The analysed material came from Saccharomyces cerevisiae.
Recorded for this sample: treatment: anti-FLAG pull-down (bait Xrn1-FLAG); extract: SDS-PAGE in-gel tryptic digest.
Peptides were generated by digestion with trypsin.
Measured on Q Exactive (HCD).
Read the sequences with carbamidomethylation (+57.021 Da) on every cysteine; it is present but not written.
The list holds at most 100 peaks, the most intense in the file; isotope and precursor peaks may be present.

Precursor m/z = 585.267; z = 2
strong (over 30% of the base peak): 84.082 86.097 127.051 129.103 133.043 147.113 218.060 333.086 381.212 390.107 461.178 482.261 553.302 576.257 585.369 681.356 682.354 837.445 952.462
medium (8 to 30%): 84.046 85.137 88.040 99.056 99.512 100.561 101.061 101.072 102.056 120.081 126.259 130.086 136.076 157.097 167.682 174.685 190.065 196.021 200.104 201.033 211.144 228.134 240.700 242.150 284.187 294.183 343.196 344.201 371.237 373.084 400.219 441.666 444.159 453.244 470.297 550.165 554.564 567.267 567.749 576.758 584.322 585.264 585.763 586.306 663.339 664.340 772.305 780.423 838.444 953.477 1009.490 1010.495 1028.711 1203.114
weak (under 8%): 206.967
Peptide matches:
1. CGDGVQATSFK, confident
Modifications: only the fixed ones | Formula: C48H76N14O18S | Calculated monoisotopic mass: 1168.5183 Da | Intensity explained: 63% | Source protein: H/ACA ribonucleoprotein complex subunit GAR1 (GAR1, P28007) | Residues: 94-104 | Stretches of unproven order: none
Marked peaks: 84.046 imm(Q-NH3), 84.082 imm(K-NH3), 88.040 imm(D), 101.072 imm(Q), 120.081 imm(F), 129.103 y1-H2O, 130.086 y1-NH3, 133.043 a1, 147.113 y1, 157.097 int(GV), 190.065 a2, 200.104 int(QA), 218.060 b2, 228.134 int(VQ), 294.183 y2, 333.086 b3, 381.212 y3, 390.107 b4, 400.219 int(VQAT), 482.261 y4, 553.302 y5, 576.257 precursor-H2O^2, 576.758 precursor-H2O^2 13C, 585.264 precursor^2, 585.763 precursor^2 13C, 663.339 y6-H2O, 681.356 y6, 682.354 y6 13C, 780.423 y7, 837.445 y8, 838.444 y8 13C, 952.462 y9, 1009.490 y10, 1010.495 y10 13C